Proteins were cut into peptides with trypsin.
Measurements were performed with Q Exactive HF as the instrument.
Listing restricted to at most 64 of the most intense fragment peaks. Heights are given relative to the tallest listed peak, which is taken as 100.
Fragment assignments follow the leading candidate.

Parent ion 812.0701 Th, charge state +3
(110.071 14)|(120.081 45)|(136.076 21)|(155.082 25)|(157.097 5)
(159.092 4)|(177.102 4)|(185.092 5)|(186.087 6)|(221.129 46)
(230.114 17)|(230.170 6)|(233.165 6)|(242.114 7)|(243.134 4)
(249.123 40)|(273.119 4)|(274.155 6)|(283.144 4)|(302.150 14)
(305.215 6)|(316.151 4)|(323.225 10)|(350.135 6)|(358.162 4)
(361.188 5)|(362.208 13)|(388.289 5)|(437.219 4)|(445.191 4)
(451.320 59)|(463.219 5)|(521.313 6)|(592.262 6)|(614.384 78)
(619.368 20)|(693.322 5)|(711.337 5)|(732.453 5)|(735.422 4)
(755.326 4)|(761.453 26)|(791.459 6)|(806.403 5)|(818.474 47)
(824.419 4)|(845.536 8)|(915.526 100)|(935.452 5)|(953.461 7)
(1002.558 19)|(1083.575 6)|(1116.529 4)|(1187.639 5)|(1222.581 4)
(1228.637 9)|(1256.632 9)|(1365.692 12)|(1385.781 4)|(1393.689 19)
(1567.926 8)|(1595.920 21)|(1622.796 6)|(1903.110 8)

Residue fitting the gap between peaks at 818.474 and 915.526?
The match is proline (P): gap 97.052, residue mass 97.053.

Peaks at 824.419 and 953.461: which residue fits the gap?
The match is glutamate (E): gap 129.042, residue mass 129.043.

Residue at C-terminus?
K, lysine.

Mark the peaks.
imm(F) 120.08 | imm(Y) 136.08 | PG internal 155.08 | SP-CO internal 157.10 | SP internal 185.09 | GQ internal 186.09 | a2 221.13 | SPG internal 242.11 | LE internal 243.13 | b2 249.12 | GQS internal 273.12 | PGF internal 302.15 | whole tag 305.22 | SDL internal 316.15 | FSD internal 350.14 | DLE internal 358.16 | b3 362.21 | SDLE internal 445.19 | y1 451.32 | IFSD internal 463.22 | y2 614.38 | b6-H2O 693.32 | b6 711.34 | y3 761.45 | y4 818.47 | b7 824.42 | y5 915.53 | b8-H2O 935.45 | b8 953.46 | y6 1002.56 | b9 1116.53 | y8 1187.64

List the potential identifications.
TFIFSDLEYMGQSPGFYK[+304.2071], probability 0.99

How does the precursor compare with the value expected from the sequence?
The calculated m/z equals 812.0702; accordingly, the error equals -0.1 ppm.

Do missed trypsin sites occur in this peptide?
None.

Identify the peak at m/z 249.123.
The identity of the m/z 249.123 peak is b2: the first 2 residues (TF), charge 1+.